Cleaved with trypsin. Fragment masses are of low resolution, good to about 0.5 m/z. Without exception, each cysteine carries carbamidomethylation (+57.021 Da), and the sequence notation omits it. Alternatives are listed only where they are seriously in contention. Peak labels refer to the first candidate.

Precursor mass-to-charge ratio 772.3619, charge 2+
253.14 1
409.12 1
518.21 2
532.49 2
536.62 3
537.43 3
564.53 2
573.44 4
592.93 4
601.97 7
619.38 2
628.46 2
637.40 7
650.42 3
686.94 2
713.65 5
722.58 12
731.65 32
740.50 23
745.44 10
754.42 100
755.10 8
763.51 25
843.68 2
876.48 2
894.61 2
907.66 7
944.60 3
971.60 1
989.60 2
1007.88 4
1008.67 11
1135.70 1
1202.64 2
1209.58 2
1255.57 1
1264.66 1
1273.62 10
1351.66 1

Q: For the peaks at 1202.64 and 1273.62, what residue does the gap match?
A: The residue mass of alanine (A) is 71.04, which matches the gap of 70.98.

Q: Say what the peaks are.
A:
- y5, 650.42
- y7, 907.66
- y8, 1008.67
- y9++, 573.44
- y10, 1202.64
- y10++, 601.97
- y11, 1273.62
- y12++, 686.94
- b5, 536.62
- b6, 637.40
- b8, 894.61
- b9, 1007.88
- b10, 1135.70
- y9-H2O++, 564.53
- y10-H2O++, 592.93
- y11-H2O++, 628.46
- b6-H2O, 619.38
- b9-H2O, 989.60
- precursor-H2O++, 763.51

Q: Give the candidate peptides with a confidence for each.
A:
* [Acetyl]-EVAGHTEQLQM[Oxidation]SR (strong, 85%)
* another sequence or form (very weak, 15%)